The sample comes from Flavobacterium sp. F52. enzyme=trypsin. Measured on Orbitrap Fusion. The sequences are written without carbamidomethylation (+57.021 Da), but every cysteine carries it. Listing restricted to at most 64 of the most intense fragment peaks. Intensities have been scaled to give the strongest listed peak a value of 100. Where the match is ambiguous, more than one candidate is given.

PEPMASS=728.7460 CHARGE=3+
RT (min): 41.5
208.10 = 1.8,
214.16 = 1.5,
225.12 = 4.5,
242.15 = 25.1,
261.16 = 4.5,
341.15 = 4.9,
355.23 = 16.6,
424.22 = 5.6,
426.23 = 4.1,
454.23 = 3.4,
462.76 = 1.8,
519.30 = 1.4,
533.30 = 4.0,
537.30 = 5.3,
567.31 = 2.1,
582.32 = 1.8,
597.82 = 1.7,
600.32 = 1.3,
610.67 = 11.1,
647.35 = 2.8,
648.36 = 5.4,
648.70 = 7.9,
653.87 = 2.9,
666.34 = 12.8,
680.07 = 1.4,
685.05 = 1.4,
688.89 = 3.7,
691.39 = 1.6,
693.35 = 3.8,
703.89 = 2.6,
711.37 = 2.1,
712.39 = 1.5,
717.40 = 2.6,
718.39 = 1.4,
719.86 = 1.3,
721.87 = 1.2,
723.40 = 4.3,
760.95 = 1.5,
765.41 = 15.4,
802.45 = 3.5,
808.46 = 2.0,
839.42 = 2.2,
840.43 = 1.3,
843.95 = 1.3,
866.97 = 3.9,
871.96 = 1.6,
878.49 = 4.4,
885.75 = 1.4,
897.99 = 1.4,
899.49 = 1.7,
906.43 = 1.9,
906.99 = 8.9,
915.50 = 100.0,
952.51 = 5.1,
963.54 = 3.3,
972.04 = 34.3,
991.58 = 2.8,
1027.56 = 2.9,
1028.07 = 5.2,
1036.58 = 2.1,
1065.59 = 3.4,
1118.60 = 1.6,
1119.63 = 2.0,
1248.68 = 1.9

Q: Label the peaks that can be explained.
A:
- 261.16: y2
- 424.22: y3
- 537.30: y4
- 666.34: y5
- 765.41: y6
- 878.49: y7
- 991.58: y8
- 1119.63: y9
- 1248.68: y10
- 688.89: y11²⁺
- 802.45: y13²⁺
- 866.97: y14²⁺
- 915.50: y15²⁺
- 610.67: y15³⁺
- 972.04: y16²⁺
- 648.36: y16³⁺
- 242.15: b2
- 355.23: b3
- 808.46: b7
- 1065.59: b9
- 533.30: b9²⁺
- 653.87: b11²⁺
- 906.99: y15-NH3²⁺
- 963.54: y16-NH3²⁺
- 1027.56: y17-NH3²⁺
- 225.12: b2-NH3
- 341.15: internal-PEN
- 454.23: internal-IPEN
- 582.32: internal-PENIK
- 711.37: internal-PENIKE
- 648.70: y16³⁺ M+1
- 1028.07: y17-NH3²⁺ M+1

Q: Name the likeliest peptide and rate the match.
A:
* LQIPENIKEQLIVELYNK - 99%